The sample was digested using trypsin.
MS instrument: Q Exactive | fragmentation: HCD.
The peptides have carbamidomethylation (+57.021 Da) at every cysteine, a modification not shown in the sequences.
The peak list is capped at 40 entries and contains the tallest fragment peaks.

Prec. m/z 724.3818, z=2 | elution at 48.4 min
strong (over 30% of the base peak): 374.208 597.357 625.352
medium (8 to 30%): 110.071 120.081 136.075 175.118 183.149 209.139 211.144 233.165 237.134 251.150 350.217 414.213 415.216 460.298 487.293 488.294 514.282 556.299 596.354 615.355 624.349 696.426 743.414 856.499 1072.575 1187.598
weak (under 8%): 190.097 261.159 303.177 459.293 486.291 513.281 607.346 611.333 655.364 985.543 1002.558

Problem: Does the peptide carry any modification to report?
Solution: No, none to report.

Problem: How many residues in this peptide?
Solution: 13 residues long.

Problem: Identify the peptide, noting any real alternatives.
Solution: LFDSELQQIAGAR, probability 99%

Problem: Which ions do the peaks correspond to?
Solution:
  120.08 F immonium
  175.12 y1
  233.17 a2
  261.16 b2
  303.18 y3
  487.29 y5
  615.36 y6
  743.41 y7
  856.50 y8
  985.54 y9
  1072.58 y10
  1187.60 y11